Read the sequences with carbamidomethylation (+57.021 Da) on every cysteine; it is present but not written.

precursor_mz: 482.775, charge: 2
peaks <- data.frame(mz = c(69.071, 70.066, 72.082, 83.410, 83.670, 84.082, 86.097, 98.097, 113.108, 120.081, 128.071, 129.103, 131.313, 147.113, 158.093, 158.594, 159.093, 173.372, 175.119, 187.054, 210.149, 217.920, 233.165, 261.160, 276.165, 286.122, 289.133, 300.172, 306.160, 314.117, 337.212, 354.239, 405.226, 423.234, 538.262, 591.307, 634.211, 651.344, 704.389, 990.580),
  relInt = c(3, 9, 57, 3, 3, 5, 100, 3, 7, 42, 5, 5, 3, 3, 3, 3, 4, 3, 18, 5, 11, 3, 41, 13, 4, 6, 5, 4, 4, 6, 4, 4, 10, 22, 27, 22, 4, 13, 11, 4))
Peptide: LFIWVMR (70%); or LFLWVMR (30%)
Annotated peaks (best match): 72.082 is imm. V | 86.097 is imm. L/I | 120.081 is imm. F | 158.093 is y1-NH3 | 159.093 is imm. W | 175.119 is y1 | 233.165 is a2 | 261.160 is b2 | 289.133 is y2-NH3 | 300.172 is int(IW) | 306.160 is y2 | 405.226 is y3 | 591.307 is y4 | 704.389 is y5

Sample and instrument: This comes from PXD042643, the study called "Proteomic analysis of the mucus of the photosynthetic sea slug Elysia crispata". The sample was prepared from Elysia crispata. Experimental condition: material: mucus; time: adult. Proteolytic enzyme: trypsin. Instrument = Q Exactive; fragmentation = HCD.